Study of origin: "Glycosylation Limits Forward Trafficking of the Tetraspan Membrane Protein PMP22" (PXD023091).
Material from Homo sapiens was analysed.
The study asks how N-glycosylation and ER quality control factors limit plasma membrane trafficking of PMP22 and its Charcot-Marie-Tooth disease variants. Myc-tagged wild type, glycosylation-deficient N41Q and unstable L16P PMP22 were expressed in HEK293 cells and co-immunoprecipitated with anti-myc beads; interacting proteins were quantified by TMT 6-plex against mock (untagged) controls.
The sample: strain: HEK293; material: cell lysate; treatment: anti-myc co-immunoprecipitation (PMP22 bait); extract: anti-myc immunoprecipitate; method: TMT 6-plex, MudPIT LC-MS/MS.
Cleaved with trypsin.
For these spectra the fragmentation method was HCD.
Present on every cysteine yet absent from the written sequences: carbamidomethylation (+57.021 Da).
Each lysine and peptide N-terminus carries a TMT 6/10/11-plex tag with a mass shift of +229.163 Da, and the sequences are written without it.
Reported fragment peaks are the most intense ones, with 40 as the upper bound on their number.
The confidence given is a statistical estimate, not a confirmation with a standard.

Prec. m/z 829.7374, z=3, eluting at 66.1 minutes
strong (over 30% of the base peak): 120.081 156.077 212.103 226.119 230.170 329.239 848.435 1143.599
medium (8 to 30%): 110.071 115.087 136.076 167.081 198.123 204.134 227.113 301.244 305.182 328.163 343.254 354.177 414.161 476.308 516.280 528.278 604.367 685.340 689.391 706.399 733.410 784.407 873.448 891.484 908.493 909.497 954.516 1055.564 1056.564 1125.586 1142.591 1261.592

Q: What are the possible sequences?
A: VFQEDPNSDPQQPTFSLTAH [99%]

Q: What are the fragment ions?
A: 156.077 -> y1, 227.113 -> y2, 328.163 -> y3, 528.278 -> y5, 873.448 -> y8, 329.239 -> b1, 476.308 -> b2, 604.367 -> b3, 733.410 -> b4, 848.435 -> b5, 1261.592 -> b9, 301.244 -> a1, 198.123 -> internal-PQ-CO, 212.103 -> internal-PN, 226.119 -> internal-PQ, 354.177 -> internal-PQQ, 414.161 -> internal-DPNS, 110.071 -> immonium H, 120.081 -> immonium F, 230.170 -> intact tag

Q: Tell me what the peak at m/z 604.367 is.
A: The ion b3 accounts for m/z 604.367: the first 3 residues (VFQ), charge 1+.